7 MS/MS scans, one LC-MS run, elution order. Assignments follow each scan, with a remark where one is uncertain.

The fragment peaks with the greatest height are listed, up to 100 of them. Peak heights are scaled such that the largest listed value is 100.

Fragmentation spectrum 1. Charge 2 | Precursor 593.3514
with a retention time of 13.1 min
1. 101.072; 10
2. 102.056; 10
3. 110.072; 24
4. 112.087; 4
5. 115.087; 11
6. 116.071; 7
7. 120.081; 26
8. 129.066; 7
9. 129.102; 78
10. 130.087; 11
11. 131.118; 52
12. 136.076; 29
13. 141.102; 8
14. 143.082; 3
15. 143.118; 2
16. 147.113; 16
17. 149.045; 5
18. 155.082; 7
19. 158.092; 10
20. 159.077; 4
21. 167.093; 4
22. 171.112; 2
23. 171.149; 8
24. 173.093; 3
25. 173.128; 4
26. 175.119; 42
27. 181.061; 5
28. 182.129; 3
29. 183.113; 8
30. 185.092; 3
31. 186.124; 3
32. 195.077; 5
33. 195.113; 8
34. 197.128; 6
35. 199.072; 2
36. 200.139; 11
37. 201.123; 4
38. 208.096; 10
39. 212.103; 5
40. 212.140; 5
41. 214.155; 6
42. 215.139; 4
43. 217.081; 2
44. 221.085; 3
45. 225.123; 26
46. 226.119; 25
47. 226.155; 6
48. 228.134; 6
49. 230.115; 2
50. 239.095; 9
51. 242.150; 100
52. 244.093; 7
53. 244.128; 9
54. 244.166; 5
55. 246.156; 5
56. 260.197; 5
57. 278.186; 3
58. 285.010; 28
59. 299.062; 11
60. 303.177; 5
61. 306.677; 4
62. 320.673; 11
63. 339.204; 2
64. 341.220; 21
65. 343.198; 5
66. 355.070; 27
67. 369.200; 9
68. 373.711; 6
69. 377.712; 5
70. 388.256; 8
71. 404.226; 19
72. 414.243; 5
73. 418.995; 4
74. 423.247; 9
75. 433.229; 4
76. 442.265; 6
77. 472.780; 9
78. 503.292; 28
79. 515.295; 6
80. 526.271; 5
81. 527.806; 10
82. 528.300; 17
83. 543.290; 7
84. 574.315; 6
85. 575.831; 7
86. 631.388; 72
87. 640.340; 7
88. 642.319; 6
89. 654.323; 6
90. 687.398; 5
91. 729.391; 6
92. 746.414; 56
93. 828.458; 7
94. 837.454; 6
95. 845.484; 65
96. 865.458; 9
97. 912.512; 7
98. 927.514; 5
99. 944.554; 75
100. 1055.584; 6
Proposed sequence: LQVVDKVTQR [confident, 99%]
What each peak is:
- 175.12: y1
- 303.18: y2
- 404.23: y3
- 503.29: y4
- 631.39: y5
- 746.41: y6
- 373.71: y6^2
- 845.48: y7
- 423.25: y7^2
- 944.55: y8
- 472.78: y8^2
- 242.15: b2
- 341.22: b3
- 442.27: b8^2
- 158.09: y1-NH3
- 729.39: y6-NH3
- 828.46: y7-NH3
- 414.24: y7-H2O^2
- 1055.58: y9-NH3
- 527.81: y9-H2O^2
- 528.30: y9-NH3^2
- 225.12: b2-NH3
- 214.16: a2
- 173.13: int VT-CO
- 183.11: int VT-H2O
- 200.14: int QV-CO
- 201.12: int VT
- 212.10: int TQ-H2O
- 228.13: int QV
- 230.12: int TQ
- 244.13: int DK
- 343.20: int VDK
- 101.07: immonium Q
- 112.09: immonium R-NH3

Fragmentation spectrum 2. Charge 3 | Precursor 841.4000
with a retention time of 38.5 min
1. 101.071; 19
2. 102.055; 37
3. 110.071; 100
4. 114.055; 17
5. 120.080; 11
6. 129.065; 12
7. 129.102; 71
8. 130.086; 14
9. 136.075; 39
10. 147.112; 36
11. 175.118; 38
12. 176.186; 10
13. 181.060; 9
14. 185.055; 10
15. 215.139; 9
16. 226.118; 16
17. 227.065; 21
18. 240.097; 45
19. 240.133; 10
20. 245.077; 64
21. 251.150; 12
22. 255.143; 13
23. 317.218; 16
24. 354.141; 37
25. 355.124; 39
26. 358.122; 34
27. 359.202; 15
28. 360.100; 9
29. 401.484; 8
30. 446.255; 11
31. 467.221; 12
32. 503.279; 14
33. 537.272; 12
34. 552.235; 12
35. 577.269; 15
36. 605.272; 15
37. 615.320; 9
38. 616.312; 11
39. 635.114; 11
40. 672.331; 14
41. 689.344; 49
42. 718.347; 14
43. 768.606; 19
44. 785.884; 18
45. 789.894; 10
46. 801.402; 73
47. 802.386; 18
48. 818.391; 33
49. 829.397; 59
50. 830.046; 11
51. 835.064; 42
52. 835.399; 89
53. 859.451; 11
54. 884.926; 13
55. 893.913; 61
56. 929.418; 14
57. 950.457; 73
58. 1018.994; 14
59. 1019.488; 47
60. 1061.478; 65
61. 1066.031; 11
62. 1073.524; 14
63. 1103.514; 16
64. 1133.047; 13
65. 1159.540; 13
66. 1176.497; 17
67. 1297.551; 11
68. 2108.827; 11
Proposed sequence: QQDLHLESPQRQPEYSPESPR via the M+1 peak [tentative, 50%] or Q(deam)QDLHLESPQRQPEYSPESPR [doubtful, 25%] or QQ(deam)DLHLESPQRQPEYSPESPR [doubtful, 15%]
What each peak is for the first candidate:
- 175.12: y1
- 359.20: y3
- 672.33: y6
- 835.40: y7
- 1061.48: y9
- 785.88: y13^2
- 829.40: y14^2
- 893.91: y15^2
- 950.46: y16^2
- 1018.99: y17^2
- 1133.05: y19^2
- 255.14: y2-NH3
- 884.93: y15-H2O^2
- 240.10: b2-NH3
- 354.14: b3-H2O
- 355.12: b3-NH3
- 467.22: b4-H2O
- 605.27: b5-NH3
- 718.35: b6-NH3
- 1159.54: b10-NH3
- 101.07: a1
- 835.06: p-H2O^3
- 226.12: int PQ
- 251.15: int LH
- 102.06: immonium E
- 110.07: immonium H
- 136.08: immonium Y
- 1019.49: y17^2 13C

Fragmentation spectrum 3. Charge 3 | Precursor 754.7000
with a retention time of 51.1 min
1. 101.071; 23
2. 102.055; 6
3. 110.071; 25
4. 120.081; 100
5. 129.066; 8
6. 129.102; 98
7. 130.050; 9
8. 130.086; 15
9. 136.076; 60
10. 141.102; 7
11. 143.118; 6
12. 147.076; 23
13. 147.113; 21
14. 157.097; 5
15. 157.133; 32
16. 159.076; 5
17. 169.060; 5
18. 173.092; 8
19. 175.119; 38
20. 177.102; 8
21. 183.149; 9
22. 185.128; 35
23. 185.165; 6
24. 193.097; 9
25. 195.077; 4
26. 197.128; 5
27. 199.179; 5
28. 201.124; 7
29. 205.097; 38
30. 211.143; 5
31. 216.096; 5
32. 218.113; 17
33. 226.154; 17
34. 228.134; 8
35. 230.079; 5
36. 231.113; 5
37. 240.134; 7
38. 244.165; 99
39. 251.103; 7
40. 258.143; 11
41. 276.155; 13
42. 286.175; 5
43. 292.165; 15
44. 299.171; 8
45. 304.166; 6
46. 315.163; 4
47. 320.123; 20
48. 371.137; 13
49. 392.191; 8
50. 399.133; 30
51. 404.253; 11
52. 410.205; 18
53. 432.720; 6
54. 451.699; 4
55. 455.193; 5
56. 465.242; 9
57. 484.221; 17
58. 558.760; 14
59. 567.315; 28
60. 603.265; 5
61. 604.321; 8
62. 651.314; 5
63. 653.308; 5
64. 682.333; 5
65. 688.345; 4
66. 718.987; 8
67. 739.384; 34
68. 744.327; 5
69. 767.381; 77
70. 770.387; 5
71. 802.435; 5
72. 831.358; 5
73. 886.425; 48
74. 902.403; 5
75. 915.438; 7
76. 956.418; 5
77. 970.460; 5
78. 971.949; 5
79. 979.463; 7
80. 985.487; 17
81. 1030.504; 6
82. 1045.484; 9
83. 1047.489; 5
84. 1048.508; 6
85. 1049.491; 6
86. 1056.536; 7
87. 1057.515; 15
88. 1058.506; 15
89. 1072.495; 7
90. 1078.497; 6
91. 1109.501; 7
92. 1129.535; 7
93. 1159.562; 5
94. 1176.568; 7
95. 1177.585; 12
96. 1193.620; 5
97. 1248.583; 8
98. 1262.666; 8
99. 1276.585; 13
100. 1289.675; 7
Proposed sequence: FGVQSERQDSAAVGFDYKEK via the M+1 peak [fairly confident, 90%]
What each peak is:
- 147.11: y1
- 276.16: y2
- 404.25: y3
- 567.32: y4
- 682.33: y5
- 886.43: y7
- 985.49: y8
- 1056.54: y9
- 915.44: y16^2
- 979.46: y17^2
- 653.31: y17^3
- 1057.52: y19^2
- 205.10: b2
- 304.17: b3
- 1047.49: b9
- 1276.59: b12
- 688.35: b13^2
- 129.10: y1-H2O
- 130.09: y1-NH3
- 258.14: y2-H2O
- 970.46: y17-H2O^2
- 1048.51: y19-H2O^2
- 558.76: b10-H2O^2
- 1049.49: b19-NH3^2
- 177.10: a2
- 228.13: int AVG
- 299.17: int AAVG
- 320.12: int GFD
- 101.07: immonium Q
- 102.06: immonium E
- 120.08: immonium F
- 136.08: immonium Y

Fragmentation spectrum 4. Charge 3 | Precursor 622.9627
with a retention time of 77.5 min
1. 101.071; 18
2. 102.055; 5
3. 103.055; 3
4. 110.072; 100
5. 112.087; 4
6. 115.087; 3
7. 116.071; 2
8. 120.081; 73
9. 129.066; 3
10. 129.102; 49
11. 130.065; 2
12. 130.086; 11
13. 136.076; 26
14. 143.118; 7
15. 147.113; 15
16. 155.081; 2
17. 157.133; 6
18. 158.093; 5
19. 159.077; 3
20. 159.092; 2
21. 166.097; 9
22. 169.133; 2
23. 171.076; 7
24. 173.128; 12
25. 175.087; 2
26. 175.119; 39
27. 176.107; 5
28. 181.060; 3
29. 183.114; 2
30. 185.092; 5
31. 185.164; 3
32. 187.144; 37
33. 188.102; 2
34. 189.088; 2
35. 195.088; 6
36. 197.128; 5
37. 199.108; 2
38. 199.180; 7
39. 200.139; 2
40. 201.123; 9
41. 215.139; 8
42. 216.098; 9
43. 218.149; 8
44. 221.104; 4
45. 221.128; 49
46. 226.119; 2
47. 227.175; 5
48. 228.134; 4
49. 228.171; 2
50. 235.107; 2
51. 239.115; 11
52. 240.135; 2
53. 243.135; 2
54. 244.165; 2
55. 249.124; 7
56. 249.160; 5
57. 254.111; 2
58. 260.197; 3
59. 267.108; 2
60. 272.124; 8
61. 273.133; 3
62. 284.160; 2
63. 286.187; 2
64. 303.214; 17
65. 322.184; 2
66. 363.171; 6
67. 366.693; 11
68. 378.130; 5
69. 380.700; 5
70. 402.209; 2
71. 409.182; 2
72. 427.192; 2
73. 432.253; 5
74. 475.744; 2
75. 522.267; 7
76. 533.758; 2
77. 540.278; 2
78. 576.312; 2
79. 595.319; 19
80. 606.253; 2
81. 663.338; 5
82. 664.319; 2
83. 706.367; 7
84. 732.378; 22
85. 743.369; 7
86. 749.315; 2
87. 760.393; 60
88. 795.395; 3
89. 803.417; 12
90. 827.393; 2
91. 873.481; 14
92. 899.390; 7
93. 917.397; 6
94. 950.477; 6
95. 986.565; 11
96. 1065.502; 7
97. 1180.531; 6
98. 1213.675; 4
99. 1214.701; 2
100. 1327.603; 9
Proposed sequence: HTTSIFDDFAHYEKR [confident, 99%]
What each peak is:
- 175.12: y1
- 303.21: y2
- 432.25: y3
- 595.32: y4
- 732.38: y5
- 366.69: y5^2
- 803.42: y6
- 402.21: y6^2
- 950.48: y7
- 475.74: y7^2
- 1065.50: y8
- 1180.53: y9
- 1327.60: y10
- 239.12: b2
- 427.19: b4
- 540.28: b5
- 917.40: b8
- 158.09: y1-NH3
- 286.19: y2-NH3
- 221.10: b2-H2O
- 409.18: b4-H2O
- 522.27: b5-H2O
- 899.39: b8-H2O
- 171.08: int TS-H2O
- 173.13: int SI-CO
- 183.11: int SI-H2O
- 189.09: int TS
- 201.12: int SI
- 378.13: int FDD
- 102.06: immonium E
- 110.07: immonium H
- 112.09: immonium R-NH3
- 120.08: immonium F
- 136.08: immonium Y

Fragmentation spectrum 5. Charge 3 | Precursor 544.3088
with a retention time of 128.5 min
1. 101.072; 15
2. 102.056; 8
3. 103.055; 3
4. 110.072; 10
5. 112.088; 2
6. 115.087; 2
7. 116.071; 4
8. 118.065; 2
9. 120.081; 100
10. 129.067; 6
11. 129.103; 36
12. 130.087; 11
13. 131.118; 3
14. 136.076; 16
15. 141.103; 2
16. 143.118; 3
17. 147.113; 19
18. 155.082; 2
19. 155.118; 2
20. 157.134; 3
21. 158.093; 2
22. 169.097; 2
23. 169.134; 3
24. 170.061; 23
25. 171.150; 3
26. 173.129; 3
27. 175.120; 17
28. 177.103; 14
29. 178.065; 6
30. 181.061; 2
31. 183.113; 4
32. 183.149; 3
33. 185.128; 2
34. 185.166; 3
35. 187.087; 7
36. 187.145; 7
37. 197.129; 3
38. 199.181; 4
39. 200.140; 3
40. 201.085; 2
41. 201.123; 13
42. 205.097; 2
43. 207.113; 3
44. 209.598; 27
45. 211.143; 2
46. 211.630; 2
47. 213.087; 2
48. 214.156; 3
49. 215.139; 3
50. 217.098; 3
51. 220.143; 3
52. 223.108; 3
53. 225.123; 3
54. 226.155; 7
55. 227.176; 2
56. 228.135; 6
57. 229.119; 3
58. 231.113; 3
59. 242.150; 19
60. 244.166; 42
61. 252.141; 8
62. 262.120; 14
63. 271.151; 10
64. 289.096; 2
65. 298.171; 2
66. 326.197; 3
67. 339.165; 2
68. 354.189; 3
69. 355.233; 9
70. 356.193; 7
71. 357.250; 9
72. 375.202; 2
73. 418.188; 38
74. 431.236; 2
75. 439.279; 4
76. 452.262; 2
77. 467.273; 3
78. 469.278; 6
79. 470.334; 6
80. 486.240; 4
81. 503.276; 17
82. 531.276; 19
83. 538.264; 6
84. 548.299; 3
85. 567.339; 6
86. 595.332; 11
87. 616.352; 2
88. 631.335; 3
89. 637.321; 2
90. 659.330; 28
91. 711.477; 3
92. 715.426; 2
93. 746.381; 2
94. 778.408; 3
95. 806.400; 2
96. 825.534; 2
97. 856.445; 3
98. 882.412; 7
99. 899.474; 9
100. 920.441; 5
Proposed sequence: RNM(ox)LQFNLQILPK [confident, 99%]
What each peak is:
- 147.11: y1
- 244.17: y2
- 357.25: y3
- 470.33: y4
- 711.48: y6
- 271.15: b2
- 418.19: b3
- 209.60: b3^2
- 531.28: b4
- 659.33: b5
- 806.40: b6
- 920.44: b7
- 129.10: y1-H2O
- 130.09: y1-NH3
- 226.16: y2-H2O
- 354.19: b3-CH4SO
- 201.09: b3-NH3^2
- 467.27: b4-CH4SO
- 595.33: b5-CH4SO
- 856.45: b7-CH4SO
- 503.28: a4
- 631.34: a5
- 778.41: a6
- 183.15: int LP-CO
- 199.18: int IL-CO
- 200.14: int NL-CO
- 211.14: int LP
- 214.16: int LQ-CO
- 227.18: int IL
- 228.14: int NL
- 242.15: int LQ
- 262.12: int FN
- 355.23: int LQI
- 356.19: int NLQ
- 375.20: int FNL
- 469.28: int NLQI
- 101.07: immonium Q
- 112.09: immonium R-NH3
- 120.08: immonium F

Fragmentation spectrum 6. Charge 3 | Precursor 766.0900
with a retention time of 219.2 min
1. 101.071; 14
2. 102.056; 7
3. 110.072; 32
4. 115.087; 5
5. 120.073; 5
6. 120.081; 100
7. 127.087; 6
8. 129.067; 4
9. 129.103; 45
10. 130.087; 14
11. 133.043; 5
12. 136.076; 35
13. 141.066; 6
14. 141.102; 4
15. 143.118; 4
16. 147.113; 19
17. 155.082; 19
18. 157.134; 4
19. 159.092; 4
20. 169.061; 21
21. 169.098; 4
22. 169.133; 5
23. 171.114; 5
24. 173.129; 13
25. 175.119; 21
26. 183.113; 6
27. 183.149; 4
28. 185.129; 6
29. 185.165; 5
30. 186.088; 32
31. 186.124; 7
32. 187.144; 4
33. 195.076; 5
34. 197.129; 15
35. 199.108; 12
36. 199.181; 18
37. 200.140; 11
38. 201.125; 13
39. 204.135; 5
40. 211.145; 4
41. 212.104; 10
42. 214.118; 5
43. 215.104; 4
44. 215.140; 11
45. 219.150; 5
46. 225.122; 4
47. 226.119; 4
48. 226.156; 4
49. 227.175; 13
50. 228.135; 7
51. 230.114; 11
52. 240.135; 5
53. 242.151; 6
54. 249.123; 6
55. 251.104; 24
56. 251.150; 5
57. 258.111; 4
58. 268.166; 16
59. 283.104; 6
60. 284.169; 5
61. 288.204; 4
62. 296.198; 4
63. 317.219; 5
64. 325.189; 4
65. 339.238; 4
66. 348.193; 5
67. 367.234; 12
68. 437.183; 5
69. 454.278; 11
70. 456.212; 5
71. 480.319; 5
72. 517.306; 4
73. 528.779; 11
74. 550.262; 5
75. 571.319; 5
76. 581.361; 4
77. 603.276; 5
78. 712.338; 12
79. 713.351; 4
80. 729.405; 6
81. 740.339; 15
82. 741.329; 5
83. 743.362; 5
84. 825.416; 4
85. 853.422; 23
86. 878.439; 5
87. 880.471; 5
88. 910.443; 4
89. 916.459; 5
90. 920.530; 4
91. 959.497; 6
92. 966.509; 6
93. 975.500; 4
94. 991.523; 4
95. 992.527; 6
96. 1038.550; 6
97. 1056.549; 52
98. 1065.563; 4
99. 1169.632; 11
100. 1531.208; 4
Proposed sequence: ANNPGIVLTFVLPTEQFHLGK via the M+1 peak [fairly confident, 90%]
What each peak is:
- 147.11: y1
- 204.14: y2
- 317.22: y3
- 454.28: y4
- 729.41: y6
- 959.50: y8
- 1056.55: y9
- 528.78: y9^2
- 1169.63: y10
- 186.09: b2
- 129.10: y1-H2O
- 130.09: y1-NH3
- 186.12: y2-H2O
- 169.06: b2-NH3
- 283.10: b3-NH3
- 437.18: b5-NH3
- 550.26: b6-NH3
- 268.17: int PGI
- 348.19: int TFV
- 367.23: int PGIV
- 456.21: int PTEQ
- 480.32: int PGIVL
- 603.28: int PTEQF
- 740.34: int PTEQFH
- 101.07: immonium Q
- 102.06: immonium E
- 110.07: immonium H
- 120.08: immonium F

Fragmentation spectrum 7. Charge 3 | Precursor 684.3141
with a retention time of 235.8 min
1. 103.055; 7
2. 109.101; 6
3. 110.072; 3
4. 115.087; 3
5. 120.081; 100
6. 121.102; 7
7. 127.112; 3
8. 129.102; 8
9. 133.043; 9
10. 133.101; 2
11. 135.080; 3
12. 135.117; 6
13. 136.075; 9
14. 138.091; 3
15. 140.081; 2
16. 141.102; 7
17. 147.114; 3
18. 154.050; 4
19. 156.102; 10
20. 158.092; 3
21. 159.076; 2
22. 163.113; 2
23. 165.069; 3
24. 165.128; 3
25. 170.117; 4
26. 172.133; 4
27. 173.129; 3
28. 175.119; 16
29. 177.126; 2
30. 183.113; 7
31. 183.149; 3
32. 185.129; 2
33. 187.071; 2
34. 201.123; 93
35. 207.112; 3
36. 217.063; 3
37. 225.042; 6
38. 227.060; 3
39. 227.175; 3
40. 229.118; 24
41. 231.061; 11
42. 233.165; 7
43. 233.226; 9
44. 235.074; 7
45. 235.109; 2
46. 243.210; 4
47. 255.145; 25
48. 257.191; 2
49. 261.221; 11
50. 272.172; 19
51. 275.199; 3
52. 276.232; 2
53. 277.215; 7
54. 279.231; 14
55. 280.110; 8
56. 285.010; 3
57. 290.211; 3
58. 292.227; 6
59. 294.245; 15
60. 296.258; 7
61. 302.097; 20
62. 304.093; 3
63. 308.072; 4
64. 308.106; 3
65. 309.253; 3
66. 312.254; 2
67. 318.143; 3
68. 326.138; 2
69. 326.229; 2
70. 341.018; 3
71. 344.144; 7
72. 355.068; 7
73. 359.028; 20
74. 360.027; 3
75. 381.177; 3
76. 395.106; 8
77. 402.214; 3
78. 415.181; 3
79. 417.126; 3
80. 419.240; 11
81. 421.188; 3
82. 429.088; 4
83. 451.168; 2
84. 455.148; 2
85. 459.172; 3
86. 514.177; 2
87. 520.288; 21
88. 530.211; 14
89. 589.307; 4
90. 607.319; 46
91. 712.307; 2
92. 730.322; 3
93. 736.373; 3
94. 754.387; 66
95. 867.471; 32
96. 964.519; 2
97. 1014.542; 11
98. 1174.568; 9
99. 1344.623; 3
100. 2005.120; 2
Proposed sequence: DLDDALSM(ox)C(cam)FLFSTFPR [confident, 99%]
What each peak is:
- 175.12: y1
- 272.17: y2
- 419.24: y3
- 520.29: y4
- 607.32: y5
- 754.39: y6
- 867.47: y7
- 1014.54: y8
- 1174.57: y9
- 229.12: b2
- 344.14: b3
- 459.17: b4
- 530.21: b5
- 730.32: b7
- 158.09: y1-NH3
- 255.15: y2-NH3
- 402.21: y3-NH3
- 589.31: y5-H2O
- 736.37: y6-H2O
- 326.14: b3-H2O
- 712.31: b7-H2O
- 201.12: a2
- 159.08: int DA-CO
- 185.13: int AL
- 187.07: int DA
- 207.11: int FS-CO
- 217.06: int SM(ox)-H2O
- 231.06: int DD
- 235.07: int SM(ox)
- 235.11: int FS
- 280.11: int C(cam)F-CO
- 302.10: int DDA
- 308.07: int M(ox)C(cam)
- 308.11: int C(cam)F
- 395.11: int SM(ox)C(cam)
- 415.18: int LDDA
- 421.19: int C(cam)FL
- 120.08: immonium F
- 133.04: immonium C(cam)

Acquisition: Organism(s): Homo sapiens. Recorded for this sample: strain: HUVEC (primary human umbilical vein endothelial cells); material: endothelial cells; treatment: interleukin 1-beta; extract: nuclear protein fraction; method: label-free DDA, Q Exactive. Protein digestion was performed with trypsin. Frag. method: HCD.